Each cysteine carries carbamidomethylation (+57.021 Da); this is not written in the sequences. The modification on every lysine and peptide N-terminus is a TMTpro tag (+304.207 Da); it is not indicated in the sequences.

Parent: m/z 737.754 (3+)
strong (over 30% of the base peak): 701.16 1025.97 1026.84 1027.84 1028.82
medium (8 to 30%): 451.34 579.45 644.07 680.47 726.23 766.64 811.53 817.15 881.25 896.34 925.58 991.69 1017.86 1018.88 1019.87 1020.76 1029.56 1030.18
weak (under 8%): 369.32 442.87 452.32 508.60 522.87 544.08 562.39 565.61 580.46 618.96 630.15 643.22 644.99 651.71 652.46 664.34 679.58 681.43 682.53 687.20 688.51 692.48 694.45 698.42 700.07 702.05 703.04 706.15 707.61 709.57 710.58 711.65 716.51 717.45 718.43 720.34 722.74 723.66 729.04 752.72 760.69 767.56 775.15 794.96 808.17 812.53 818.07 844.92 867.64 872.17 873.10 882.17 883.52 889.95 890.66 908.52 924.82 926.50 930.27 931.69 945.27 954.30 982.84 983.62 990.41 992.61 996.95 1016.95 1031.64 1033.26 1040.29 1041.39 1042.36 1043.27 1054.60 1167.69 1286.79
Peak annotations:
451.34 → y1
452.32 → y1+i
562.39 → y2-17
579.45 → y2
580.46 → y2+i
644.07 → b5(2+)
664.34 → y8(2+)
680.47 → y3
681.43 → y3+i
701.16 → b6(2+)
766.64 → b7(2+)
811.53 → y4
812.53 → y4+i
817.15 → b8(2+)
867.64 → b2-17
881.25 → b9(2+)
925.58 → y5
926.50 → y5+i
1054.60 → y6
1167.69 → y7
1286.79 → b5
Peptide candidates:
1. KFCLENMTQK - near certain, 99%
Elemental formula: C79[13C]21H166N18[15N]6O26S2; Monoisotopic mass: 2210.2373 Da; Cleavages seen: 8 of 9; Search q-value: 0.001; Residues whose order the peaks leave open: K1-F2

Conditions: This one is from Homo sapiens. Digestion: trypsin. Measured on Orbitrap Eclipse (CID). Fragments were measured at unit resolution, so match them within 0.5 m/z.